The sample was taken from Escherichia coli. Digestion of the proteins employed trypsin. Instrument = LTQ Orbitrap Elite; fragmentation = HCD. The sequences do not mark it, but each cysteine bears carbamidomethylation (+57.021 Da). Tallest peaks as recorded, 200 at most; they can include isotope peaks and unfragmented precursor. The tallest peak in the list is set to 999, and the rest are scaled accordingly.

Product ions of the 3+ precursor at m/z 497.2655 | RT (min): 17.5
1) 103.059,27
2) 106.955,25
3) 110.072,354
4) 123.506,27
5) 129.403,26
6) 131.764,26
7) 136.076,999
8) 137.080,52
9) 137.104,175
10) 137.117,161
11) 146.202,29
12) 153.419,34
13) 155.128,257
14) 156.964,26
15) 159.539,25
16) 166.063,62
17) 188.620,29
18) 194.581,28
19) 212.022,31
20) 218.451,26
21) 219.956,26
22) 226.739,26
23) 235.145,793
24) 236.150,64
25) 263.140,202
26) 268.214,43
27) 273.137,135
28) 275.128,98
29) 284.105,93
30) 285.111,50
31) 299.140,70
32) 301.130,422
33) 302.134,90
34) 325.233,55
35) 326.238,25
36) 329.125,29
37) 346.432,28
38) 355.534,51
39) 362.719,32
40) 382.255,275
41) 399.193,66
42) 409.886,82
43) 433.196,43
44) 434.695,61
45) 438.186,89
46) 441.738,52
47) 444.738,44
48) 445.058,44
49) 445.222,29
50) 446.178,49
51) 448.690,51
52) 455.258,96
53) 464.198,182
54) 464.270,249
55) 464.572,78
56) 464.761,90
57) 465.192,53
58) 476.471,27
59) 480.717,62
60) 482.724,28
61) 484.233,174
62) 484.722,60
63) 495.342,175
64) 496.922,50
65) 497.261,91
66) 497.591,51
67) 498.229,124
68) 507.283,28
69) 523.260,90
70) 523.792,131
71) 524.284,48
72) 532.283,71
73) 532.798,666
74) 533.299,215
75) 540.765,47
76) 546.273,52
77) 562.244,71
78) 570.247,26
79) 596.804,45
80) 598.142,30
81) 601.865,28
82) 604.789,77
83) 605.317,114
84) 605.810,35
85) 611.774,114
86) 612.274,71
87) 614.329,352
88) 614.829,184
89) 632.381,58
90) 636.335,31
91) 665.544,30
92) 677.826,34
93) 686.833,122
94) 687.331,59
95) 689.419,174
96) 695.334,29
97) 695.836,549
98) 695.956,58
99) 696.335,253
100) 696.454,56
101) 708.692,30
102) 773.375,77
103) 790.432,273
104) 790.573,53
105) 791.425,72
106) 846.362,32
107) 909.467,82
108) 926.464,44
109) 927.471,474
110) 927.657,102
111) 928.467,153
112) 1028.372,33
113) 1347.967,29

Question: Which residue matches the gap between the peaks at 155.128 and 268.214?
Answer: A gap of 113.086 fits leucine or isoleucine (L/I), residue mass 113.084.

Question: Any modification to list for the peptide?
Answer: Reportable modification: yes; a heavy SILAC label on K13.

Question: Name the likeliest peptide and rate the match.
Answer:
- VYYHHTGHIGGIK[Label:13C(6)15N(2)] (near certain, 99%)

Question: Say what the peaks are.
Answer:
110.072 → imm. H
136.076 → imm. Y
137.080 → imm. Y M+1
137.117 → y1-H2O
155.128 → y1
235.145 → a2
236.150 → a2 M+1
263.140 → b2
268.214 → y2
273.137 → b4-H2O++
275.128 → internal-HH
301.130 → internal-YH
302.134 → internal-YH M+1
325.233 → y3
326.238 → y3 M+1
355.534 → y10+++
382.255 → y4
409.886 → y11+++
433.196 → internal-HHTG
438.186 → internal-YHH
455.258 → y9-H2O++
464.198 → internal-YYH
464.270 → y9++
495.342 → y5
497.261 → prec+++
497.591 → prec+++ M+1
523.792 → y10-H2O++
524.284 → y10-NH3++
532.798 → y10++
533.299 → y10++ M+1
605.317 → y11-H2O++
605.810 → y11-NH3++
614.329 → y11++
614.829 → y11++ M+1
689.419 → y7